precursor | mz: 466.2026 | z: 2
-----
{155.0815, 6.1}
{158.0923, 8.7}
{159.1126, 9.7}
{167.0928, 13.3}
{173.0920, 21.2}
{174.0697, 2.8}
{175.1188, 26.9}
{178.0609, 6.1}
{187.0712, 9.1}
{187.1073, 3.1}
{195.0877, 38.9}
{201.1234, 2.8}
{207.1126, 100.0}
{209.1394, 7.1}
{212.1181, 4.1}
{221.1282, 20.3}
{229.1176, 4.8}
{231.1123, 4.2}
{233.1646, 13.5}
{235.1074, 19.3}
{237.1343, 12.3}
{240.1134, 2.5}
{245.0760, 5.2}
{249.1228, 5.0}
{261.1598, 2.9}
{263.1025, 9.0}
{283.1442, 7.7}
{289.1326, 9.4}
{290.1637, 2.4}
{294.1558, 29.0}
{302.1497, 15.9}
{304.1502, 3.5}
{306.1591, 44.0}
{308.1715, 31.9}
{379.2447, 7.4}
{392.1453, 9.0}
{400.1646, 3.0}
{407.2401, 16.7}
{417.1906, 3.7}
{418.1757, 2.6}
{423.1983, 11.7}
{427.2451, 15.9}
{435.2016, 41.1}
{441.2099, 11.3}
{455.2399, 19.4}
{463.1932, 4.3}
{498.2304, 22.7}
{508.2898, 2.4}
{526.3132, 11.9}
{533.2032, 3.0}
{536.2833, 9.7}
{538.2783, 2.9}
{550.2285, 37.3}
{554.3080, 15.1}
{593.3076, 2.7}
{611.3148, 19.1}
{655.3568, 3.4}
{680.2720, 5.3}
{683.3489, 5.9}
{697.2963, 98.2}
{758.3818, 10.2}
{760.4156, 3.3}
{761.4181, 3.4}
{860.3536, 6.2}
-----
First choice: AYFDEMR
Confidence in the match: 99%
Alternative assignments: none
Mods: none; Calculated mass: 930.3906 Da; Error: +0.1 ppm; Matched intensity: 47%; Neutral mass: 930.391 Da; Order not shown by the fragments: none
Assigned peaks: y_1-NH3+ 158.0923, y_1+ 175.1188, a_2+ 207.1126, b_2+ 235.1074, internal DE 245.0760, internal FD 263.1025, y_2-NH3+ 289.1326, y_2+ 306.1591, internal FDE 392.1453, y_3-H2O+ 417.1906, y_3-NH3+ 418.1757, y_3+ 435.2016, y_4-NH3+ 533.2032, y_4+ 550.2285, y_5-NH3+ 680.2720, y_5+ 697.2963, y_6+ 860.3536
Likely also present: ATFLGHVEG, charge 2, m/z 465.74; its peaks: b_2+ 173.0920, y_3+ 304.1502, y_4+ 441.2099, y_5+ 498.2304, y_6+ 611.3148, y_7+ 758.3818

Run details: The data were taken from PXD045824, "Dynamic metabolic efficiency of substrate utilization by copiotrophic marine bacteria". Species in the dataset: Alteromonas macleodii and Ruegeria pomeroyi DSS-3. Experimental condition: strain: DSS-3; material: cells; medium: glucose + acetate. Protease for the digest: trypsin. Acquisition instrument: Orbitrap Fusion.